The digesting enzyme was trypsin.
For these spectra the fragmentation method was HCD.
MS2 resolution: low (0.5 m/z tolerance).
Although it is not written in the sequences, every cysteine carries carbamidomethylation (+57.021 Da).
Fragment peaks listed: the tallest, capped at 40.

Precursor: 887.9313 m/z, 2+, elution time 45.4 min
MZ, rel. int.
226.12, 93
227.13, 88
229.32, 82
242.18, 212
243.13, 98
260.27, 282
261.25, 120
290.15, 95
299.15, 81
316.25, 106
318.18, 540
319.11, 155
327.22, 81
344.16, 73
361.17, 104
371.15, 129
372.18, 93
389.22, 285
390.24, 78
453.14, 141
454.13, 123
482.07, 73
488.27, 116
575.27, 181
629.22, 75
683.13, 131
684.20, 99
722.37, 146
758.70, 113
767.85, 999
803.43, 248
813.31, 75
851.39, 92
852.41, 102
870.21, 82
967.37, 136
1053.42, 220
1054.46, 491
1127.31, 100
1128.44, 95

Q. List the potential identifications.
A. VAAPGYYSDEFSVELK 0.99

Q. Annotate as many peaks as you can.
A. 767.85 is y_13++; 389.22 is y_3; 260.27 is y_2; 1053.42 is b_10 or y_9; 242.18 is b_3 or y_2-H2O; 575.27 is y_5; 722.37 is b_7 or y_6; 371.15 is y_3-H2O; 488.27 is y_4; 851.39 is y_7; 390.24 is y_3 isotope

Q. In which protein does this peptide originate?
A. Bacillopeptidase F (bpr, P16397), residues 961 to 976.

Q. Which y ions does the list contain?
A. y2, y3, y4, y5, y7 and y13.

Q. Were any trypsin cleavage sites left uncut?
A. No site was missed.

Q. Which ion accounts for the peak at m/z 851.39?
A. m/z: 851.39 | Ion: y_7 | Description: the last 7 residues (EFSVELK), charge 1+